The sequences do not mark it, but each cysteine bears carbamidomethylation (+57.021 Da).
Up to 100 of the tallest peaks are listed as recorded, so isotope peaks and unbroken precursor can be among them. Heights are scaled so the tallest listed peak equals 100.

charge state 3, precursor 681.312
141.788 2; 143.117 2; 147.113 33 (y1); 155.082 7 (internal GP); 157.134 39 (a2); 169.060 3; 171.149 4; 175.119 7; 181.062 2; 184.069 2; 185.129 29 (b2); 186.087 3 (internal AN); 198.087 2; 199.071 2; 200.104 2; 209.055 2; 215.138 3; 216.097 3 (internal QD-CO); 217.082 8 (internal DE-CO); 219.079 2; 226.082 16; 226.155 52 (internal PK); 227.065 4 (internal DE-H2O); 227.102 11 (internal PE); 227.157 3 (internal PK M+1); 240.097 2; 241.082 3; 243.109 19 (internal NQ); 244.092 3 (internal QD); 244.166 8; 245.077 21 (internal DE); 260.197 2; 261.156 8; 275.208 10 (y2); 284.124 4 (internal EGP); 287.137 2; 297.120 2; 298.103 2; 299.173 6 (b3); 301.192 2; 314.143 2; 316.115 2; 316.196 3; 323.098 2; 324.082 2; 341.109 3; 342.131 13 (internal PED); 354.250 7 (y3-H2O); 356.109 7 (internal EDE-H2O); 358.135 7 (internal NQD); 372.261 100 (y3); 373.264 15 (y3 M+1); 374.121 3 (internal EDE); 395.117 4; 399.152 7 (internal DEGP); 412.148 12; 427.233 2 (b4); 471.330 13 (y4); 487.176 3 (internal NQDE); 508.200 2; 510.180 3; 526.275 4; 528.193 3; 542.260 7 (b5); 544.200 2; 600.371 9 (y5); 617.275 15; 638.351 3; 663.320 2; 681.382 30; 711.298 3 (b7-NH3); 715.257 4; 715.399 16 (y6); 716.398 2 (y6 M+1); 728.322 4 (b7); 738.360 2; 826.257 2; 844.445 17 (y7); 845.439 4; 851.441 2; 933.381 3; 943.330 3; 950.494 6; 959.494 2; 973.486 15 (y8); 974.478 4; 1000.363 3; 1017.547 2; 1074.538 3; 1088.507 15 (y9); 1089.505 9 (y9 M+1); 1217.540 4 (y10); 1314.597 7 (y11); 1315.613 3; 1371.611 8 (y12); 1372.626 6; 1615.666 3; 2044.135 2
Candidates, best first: {"LANQDEGPEDEEDEVPKK": "very strong"}
Calculated mass: 2040.9124 Da
Organism: Homo sapiens
Order taken from the database: L1-A2

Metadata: The origin of the sample is Homo sapiens. Recorded for this sample: material: cell line; strain: CAOV3. Digestion was done with trypsin. Dissociation method: HCD.